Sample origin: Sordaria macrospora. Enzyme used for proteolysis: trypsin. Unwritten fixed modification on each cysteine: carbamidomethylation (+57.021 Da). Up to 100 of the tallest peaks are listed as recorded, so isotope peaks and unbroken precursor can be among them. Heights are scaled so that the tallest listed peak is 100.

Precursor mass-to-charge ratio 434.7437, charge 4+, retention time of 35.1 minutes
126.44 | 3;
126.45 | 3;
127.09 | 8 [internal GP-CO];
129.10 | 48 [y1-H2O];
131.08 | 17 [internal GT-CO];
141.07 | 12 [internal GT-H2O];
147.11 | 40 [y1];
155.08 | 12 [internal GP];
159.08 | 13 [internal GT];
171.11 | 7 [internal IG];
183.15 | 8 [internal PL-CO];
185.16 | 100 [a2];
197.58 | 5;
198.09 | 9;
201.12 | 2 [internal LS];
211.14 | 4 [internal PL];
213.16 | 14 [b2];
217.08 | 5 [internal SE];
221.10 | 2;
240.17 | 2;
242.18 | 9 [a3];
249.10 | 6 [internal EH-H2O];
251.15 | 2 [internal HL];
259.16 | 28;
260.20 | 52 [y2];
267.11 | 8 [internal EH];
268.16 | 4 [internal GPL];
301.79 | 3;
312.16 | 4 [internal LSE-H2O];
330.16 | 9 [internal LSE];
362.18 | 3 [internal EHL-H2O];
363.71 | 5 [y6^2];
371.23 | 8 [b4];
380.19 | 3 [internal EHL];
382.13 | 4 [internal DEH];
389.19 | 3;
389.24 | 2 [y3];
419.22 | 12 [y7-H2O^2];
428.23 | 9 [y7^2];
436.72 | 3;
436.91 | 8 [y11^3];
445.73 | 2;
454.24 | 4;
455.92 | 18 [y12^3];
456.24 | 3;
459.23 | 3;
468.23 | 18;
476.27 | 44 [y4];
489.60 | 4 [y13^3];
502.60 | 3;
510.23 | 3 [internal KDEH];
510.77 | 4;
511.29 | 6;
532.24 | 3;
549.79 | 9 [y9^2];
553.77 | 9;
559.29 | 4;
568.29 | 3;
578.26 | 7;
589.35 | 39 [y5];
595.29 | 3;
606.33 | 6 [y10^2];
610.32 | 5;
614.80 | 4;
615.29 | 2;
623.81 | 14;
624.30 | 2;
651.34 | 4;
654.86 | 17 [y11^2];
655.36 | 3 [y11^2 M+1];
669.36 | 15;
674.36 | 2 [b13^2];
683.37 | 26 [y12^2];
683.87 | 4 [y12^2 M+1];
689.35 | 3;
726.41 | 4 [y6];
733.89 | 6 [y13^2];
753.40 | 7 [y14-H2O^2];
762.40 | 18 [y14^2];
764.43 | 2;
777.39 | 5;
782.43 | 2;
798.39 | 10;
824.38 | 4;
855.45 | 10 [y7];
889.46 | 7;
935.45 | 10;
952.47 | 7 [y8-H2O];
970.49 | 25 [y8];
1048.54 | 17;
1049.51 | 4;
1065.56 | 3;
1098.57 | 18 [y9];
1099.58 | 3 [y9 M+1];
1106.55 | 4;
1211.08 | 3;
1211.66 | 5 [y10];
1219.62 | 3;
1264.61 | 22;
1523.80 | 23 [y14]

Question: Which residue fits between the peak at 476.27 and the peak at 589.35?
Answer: The interval measures 113.08 and matches leucine or isoleucine (L/I), residue mass 113.08.

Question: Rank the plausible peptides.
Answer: VIGTGPLKDEHLSELK
Confidence: 0.99

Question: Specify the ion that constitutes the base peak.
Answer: The peak at m/z 185.16 belongs to a2, i.e. the first 2 residues (VI), charge 1+, minus CO.

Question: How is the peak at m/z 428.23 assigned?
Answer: The peak at m/z 428.23 is assigned to y7^2, which represents the last 7 residues (EHLSELK), charge 2+.